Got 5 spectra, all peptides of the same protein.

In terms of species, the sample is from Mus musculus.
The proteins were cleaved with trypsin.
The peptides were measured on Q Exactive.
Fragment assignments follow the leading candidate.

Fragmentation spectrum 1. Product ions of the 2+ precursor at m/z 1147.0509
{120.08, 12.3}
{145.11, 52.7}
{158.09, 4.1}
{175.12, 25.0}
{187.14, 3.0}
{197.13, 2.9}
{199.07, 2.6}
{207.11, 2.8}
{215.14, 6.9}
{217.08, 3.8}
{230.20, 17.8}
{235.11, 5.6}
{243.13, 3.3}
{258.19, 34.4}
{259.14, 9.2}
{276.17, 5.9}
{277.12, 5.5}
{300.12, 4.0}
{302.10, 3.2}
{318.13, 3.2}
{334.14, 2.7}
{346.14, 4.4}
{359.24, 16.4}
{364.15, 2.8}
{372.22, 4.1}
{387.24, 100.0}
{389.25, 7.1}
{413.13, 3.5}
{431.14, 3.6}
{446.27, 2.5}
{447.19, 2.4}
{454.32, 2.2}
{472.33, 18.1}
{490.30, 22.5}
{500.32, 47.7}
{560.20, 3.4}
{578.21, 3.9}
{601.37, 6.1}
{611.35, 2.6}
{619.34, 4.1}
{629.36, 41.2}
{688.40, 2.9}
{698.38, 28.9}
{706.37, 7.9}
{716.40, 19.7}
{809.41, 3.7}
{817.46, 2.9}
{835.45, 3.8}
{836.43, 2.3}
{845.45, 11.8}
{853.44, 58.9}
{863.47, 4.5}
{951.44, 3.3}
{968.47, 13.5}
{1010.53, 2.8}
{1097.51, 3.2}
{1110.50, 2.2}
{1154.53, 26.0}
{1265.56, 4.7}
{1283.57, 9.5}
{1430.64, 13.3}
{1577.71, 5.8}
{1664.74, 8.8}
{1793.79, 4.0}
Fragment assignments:
  387.24 b2
  853.44 y7
  145.11 cleaved tag
  500.32 b3
  629.36 b4
  258.19 b1
  698.38 b5-H2O
  1154.53 y10
  175.12 y1
  490.30 y4
  716.40 b5
  472.33 a3
  230.20 a1
  359.24 a2
  968.47 y8
  1430.64 y12
  120.08 Imm-F
  845.45 b6-H2O
  1283.57 y11
  259.14 y2-NH3
  1664.74 y14
  706.37 y6
  389.25 y3
  215.14 int TL
  601.37 a4
  276.17 y2
  1577.71 y13
  235.11 int SF
  277.12 int FE
  1265.56 y11-H2O
  863.47 b6
  372.22 y3-NH3
  158.09 y1-NH3
  619.34 y5
  1793.79 y15
  300.12 int SET-H2O
  217.08 int ES
  431.14 int EGED
  951.44 y8-NH3
  243.13 int EI
  318.13 int SET
  1097.51 y9
  302.10 int GED
  187.14 int TL-CO
  197.13 int TL-H2O
  688.40 a5
  207.11 int SF-CO
  1010.53 b7
  334.14 int FEG
  611.35 b4-H2O
  199.07 int ES-H2O
Proposed sequence: [iTRAQ4plex]-IEIESFFEGEDFSETLTR 99%

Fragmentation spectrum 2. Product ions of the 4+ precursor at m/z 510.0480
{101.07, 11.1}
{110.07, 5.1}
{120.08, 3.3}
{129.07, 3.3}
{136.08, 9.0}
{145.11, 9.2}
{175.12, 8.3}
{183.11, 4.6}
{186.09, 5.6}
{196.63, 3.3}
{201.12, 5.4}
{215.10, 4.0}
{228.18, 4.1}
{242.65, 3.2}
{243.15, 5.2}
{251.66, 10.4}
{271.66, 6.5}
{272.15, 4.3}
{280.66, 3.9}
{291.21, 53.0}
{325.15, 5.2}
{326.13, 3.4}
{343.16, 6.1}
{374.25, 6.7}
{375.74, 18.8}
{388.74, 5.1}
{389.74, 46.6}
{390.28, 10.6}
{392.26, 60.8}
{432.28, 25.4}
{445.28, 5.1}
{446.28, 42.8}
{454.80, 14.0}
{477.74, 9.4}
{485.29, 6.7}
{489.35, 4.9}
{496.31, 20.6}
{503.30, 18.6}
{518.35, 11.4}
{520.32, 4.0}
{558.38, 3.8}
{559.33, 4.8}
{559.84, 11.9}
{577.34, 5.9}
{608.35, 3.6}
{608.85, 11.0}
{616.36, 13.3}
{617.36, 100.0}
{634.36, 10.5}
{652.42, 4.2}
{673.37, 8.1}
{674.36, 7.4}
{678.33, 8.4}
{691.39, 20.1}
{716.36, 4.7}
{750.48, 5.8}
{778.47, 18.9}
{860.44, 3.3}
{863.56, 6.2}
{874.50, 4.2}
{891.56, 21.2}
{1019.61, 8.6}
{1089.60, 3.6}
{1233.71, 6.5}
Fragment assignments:
  617.36 b8²⁺
  392.26 y2
  291.21 y1
  389.74 b4²⁺
  446.28 b5²⁺
  891.56 b5
  691.39 y6
  778.47 b4
  503.30 y3-NH3
  616.36 y5-H2O
  559.84 b7²⁺
  518.35 b2
  101.07 Imm-Q
  608.85 b8-NH3²⁺
  634.36 y5
  251.66 y3-H2O²⁺
  145.11 cleaved tag
  136.08 Imm-Y
  1019.61 b6
  673.37 y6-H2O
  674.36 y6-NH3
  374.25 y2-H2O
  1233.71 b8
  863.56 a5
  343.16 int QVD
  577.34 y4
  750.48 a4
  186.09 int GQ
  559.33 y4-H2O
  716.36 int PYIQVD
  215.10 int VD
  520.32 y3
  280.66 y4-NH3²⁺
  608.35 b8-H2O²⁺
  196.63 y2²⁺
Proposed sequence: [iTRAQ4plex]-TK[iTRAQ4plex]PYIQVDIGGGQTK[iTRAQ4plex] 99%

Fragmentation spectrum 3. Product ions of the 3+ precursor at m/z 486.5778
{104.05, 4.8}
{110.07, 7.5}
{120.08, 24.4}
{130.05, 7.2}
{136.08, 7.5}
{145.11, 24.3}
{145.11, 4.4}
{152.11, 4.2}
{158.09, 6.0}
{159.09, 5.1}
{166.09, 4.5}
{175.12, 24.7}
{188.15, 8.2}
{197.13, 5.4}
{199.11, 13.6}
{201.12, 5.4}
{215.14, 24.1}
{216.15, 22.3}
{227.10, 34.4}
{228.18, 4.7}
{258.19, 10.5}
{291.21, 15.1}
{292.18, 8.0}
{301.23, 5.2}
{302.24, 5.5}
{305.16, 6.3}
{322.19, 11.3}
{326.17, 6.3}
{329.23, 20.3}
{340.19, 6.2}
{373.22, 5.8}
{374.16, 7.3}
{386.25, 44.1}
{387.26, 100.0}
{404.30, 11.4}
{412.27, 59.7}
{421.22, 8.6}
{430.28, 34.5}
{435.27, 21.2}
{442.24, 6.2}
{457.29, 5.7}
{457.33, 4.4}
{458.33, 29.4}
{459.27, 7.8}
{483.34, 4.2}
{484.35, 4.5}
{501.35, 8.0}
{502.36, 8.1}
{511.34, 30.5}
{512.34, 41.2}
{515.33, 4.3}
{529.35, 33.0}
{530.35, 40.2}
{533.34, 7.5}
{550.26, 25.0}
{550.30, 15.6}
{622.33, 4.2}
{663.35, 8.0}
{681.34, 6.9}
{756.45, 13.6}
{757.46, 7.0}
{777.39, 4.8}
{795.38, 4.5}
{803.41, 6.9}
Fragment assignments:
  550.26 b3
  175.12 y1
  120.08 Imm-F
  145.11 cleaved tag
  435.27 y3
  550.30 y4
  322.19 y2
  421.22 b2
  663.35 b4
  292.18 b1
  681.34 y5
  305.16 y2-NH3
  158.09 y1-NH3
  104.05 Imm-M
  777.39 b5
  795.38 y6
Proposed sequence: [iTRAQ4plex]-FEELNMDLFR 99%

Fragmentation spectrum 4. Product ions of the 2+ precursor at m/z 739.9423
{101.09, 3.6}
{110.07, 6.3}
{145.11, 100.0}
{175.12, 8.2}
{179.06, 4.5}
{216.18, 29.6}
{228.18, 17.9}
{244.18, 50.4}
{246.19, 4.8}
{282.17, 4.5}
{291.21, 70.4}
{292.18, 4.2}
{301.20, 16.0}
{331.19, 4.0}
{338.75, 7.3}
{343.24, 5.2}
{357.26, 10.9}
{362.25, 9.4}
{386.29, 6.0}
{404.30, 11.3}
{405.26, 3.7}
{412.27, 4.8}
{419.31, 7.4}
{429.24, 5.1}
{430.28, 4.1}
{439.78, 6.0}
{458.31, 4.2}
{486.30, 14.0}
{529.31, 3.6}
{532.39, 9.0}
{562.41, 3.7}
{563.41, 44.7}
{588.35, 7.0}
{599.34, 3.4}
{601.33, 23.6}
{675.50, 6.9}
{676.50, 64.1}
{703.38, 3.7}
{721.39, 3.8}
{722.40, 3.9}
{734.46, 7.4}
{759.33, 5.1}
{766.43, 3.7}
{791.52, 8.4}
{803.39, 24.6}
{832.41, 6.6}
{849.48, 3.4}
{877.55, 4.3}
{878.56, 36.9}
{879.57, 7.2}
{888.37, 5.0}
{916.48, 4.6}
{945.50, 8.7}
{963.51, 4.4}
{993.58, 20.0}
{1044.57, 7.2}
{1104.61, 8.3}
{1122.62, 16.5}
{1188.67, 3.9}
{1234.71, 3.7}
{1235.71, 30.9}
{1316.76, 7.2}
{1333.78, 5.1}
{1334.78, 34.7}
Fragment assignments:
  145.11 cleaved tag
  291.21 y1
  676.50 y3
  244.18 b1
  563.41 y2
  878.56 y5
  1235.71 y8
  216.18 a1
  803.39 b6
  601.33 b4
  993.58 y6
  1122.62 y7
  486.30 b3
  357.26 b2
  791.52 y4
  1104.61 y7-H2O
  588.35 int SDLK[iTRAQ4plex]
  386.29 int LK[iTRAQ4plex]
  439.78 y5²⁺
  916.48 b7
  458.31 a3
  1188.67 b8
Proposed sequence: [iTRAQ4plex]-VLEDSDLK[iTRAQ4plex]K[iTRAQ4plex] 99%

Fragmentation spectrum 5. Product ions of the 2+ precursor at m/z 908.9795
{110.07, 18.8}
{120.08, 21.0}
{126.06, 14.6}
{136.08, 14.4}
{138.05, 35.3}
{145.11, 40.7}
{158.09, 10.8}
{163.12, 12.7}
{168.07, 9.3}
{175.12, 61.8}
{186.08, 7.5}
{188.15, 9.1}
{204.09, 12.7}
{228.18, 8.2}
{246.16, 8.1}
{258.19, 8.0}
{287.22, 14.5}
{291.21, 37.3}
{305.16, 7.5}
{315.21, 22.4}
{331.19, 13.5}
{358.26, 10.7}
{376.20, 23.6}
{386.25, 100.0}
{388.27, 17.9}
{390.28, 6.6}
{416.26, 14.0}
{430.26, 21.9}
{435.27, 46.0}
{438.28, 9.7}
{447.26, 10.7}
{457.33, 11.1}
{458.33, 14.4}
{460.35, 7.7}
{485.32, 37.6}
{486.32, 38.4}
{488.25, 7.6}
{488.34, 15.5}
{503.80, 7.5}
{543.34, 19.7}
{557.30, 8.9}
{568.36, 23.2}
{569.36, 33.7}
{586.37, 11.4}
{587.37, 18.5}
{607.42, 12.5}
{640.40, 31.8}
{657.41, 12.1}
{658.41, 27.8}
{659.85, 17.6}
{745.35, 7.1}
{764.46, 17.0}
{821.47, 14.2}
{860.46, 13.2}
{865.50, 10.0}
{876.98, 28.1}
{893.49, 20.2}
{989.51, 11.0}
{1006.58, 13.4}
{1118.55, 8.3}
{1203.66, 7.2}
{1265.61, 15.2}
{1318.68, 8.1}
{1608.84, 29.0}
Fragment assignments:
  175.12 y1
  435.27 y3
  145.11 cleaved tag
  876.98 precursor-CH4SO²⁺
  120.08 Imm-F
  893.49 b5
  764.46 b4
  488.34 b2
  1265.61 y10-CH4SO
  1006.58 b6
  860.46 y7-CH4SO
  607.42 a3
  989.51 y8-CH4SO
  158.09 y1-NH3
  865.50 a5
  188.15 a1
  1118.55 y9-CH4SO
  1318.68 b9-CH4SO
  460.35 a2
  305.16 y2-NH3
  503.80 b6²⁺
  1203.66 b8-CH4SO
Proposed sequence: [iTRAQ4plex]-AK[iTRAQ4plex]FEELNM[Oxidation]DLFR 99%

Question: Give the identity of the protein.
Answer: Endoplasmic reticulum chaperone BiP (Hspa5, P20029).

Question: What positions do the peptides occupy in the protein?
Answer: TKPYIQVDIGGGQTK (125-139), IEIESFFEGEDFSETLTR (308-325), AKFEELNMDLFR (326-337), FEELNMDLFR (328-337), VLEDSDLKK (346-354).

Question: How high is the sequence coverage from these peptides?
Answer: The peptides cover 54 of the 655 residues, i.e. 8%.